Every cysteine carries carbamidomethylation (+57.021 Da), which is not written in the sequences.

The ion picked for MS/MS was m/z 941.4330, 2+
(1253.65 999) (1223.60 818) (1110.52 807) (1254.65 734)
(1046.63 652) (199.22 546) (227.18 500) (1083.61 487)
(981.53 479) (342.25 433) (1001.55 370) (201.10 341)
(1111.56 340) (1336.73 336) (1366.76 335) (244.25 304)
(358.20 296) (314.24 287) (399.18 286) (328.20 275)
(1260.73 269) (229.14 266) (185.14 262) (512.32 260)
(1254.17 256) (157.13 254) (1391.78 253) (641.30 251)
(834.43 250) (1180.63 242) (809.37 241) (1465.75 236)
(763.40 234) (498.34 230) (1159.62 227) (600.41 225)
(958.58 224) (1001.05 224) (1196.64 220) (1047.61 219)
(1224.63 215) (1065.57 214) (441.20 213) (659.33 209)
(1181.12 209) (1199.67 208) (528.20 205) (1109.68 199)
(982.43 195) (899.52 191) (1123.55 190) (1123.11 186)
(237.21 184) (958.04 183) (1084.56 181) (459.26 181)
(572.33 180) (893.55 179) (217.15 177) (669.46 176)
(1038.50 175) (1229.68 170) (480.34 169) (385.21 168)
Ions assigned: 763.40 (y6); 834.43 (y7); 981.53 (y8); 1110.52 (y9); 1223.60 (y10); 1336.73 (y11); 1465.75 (y12); 217.15 (b2); 659.33 (b6); 157.13 (y1-H2O); 199.22 (b2-H2O); 328.20 (b3-H2O); 399.18 (b4-H2O); 528.20 (b5-H2O); 641.30 (b6-H2O); 982.43 (y8 iso1); 1111.56 (y9 iso1); 1224.63 (y10 iso1)
Rank 1: ESEAELIEFANEVMDR (near certain, 99%)
Modifications: none
Formula: C79H124N20O31S
Monoisotopic mass: 1880.8462 Da
Mass error: +2.8 ppm
Intensity explained: 32%
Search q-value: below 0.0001
Source protein: Beta-lactamase domain protein (Nmar_1539, A9A4Y1)
Protein positions: 200-215
Stretches of unproven order: E1-S2, E3-A4, N11-R16

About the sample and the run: Derived from Nitrosopumilus maritimus SCM1. Sample details: strain: SCM1; material: whole cells; medium: trace metal clean medium with 1 mM ammonia. The protease used was trypsin. Data were collected on Orbitrap Fusion. Expect fragment mass errors of up to 0.5 m/z.